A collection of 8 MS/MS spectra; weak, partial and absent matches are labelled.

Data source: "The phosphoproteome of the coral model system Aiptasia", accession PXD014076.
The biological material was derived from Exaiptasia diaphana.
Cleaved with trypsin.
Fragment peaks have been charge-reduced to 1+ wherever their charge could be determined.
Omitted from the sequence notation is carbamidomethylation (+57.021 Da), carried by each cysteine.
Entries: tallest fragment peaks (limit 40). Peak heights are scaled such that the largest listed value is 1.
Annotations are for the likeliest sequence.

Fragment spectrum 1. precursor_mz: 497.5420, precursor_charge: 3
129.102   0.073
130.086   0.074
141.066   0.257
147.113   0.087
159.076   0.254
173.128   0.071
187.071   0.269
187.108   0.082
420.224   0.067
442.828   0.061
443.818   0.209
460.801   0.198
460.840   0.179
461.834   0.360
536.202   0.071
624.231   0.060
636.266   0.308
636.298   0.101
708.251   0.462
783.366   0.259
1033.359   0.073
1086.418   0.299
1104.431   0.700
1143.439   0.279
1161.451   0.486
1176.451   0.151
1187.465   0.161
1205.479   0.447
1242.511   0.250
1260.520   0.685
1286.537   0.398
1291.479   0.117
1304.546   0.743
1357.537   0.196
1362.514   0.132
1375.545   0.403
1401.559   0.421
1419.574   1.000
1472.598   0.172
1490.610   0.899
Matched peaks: -
Candidates: none found

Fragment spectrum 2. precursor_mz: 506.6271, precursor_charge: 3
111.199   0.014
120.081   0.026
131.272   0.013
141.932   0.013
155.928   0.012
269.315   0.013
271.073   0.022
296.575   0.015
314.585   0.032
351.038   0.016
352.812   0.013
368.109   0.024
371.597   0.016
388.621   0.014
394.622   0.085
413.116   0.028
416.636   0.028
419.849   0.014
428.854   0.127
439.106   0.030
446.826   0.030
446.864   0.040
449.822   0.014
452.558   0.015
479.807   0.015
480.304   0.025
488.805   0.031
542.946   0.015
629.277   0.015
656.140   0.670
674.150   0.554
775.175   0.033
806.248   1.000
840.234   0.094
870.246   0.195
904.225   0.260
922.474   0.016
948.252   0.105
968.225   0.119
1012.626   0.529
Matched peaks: -
Candidates: no peptide assigned

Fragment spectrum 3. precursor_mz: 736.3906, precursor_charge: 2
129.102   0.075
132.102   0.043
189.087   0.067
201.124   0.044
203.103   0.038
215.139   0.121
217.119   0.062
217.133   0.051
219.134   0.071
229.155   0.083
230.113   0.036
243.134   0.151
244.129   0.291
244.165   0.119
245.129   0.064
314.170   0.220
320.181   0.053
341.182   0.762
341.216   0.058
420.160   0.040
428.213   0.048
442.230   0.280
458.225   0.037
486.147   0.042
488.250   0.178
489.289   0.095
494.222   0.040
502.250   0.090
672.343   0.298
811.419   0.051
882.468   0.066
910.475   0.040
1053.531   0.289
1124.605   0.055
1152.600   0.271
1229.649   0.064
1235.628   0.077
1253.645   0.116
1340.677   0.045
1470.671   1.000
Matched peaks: 132.10 (y(1)); 219.13 (y(2)); 320.18 (y(3)); 1053.53 (b(9)); 1152.60 (b(10)); 1253.65 (b(11)); 1340.68 (b(12)); 201.12 (y(2)-H2O); 1235.63 (b(11)-H2O); 1124.61 (a(10))
Candidates: {"PVERNEEKAVTSL": "75%"}

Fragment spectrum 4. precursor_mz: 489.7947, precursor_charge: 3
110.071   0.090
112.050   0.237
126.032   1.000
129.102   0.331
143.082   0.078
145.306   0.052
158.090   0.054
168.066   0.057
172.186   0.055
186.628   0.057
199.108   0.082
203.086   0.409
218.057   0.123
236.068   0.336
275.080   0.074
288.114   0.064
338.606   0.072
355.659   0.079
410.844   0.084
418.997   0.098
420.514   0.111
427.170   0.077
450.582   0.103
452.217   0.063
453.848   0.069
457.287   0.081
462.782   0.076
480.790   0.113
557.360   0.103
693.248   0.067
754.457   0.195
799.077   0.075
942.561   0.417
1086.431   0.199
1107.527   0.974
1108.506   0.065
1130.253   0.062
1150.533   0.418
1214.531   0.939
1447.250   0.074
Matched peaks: -
Candidates: {"AM[Oxidation]CCESCSS[Phospho]IS[Phospho]": "10%", "AM[Oxidation]CCES[Phospho]CSSIS[Phospho]": "10%", "AM[Oxidation]CCESCS[Phospho]SIS[Phospho]": "10%", "AM[Oxidation]CCES[Phospho]CSS[Phospho]IS": "5%"}

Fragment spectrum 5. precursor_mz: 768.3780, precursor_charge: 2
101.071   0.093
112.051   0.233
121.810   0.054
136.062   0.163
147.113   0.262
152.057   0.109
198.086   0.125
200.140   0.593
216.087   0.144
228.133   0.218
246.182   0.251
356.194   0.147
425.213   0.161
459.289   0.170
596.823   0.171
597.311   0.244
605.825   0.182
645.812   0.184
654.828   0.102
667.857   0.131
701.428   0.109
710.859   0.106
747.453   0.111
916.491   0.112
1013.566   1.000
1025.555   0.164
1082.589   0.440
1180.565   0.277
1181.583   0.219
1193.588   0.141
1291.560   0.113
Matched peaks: 147.11 (y(1)); 246.18 (y(2)); 459.29 (y(4)); 1013.57 (y(9)); 1180.57 (y(10)); 228.13 (b(2)); 356.19 (b(3)); 1082.59 (y(10)-H3PO4); 605.83 (y(11)-H3PO4++); 645.81 (y(11)-H2O++); 425.21 (b(4)-H3PO4); 200.14 (a(2)); 101.07 (imm. Q)
Candidates: {"NLQS[Phospho]PSQLENVVK": "98%"}
Explained intensity: 61%
Bond coverage: 6 of 12
Residues whose order the peaks leave open: N1-L2, P5-E9, N10-V11

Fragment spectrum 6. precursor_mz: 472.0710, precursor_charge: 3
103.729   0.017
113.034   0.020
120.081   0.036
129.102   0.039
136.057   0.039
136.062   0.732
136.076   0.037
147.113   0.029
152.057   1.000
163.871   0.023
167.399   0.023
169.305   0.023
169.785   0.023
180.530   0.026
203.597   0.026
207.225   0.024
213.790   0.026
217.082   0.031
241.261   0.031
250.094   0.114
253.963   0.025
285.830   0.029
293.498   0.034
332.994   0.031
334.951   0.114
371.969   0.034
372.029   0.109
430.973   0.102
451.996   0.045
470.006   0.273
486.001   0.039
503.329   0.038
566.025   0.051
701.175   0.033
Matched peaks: -
Candidates: no reliable match

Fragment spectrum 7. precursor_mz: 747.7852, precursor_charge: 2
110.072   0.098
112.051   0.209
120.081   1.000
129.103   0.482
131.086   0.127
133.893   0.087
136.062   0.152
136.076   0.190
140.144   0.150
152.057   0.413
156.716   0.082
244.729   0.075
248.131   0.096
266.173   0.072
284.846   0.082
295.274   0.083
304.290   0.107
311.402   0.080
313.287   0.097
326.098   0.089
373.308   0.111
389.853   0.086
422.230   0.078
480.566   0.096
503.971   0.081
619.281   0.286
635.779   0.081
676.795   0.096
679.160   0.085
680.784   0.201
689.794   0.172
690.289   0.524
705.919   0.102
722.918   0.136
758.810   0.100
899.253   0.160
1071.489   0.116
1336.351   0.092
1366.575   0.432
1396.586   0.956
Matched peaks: -
Candidates: no confident match

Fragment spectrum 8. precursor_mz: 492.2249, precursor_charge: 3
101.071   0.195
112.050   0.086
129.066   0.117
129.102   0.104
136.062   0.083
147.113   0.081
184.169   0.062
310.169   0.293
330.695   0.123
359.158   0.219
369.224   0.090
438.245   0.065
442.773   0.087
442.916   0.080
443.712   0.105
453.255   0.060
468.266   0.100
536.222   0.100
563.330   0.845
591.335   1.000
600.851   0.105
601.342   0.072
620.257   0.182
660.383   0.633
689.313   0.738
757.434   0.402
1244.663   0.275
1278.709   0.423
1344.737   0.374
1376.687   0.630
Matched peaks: -
Candidates: unknown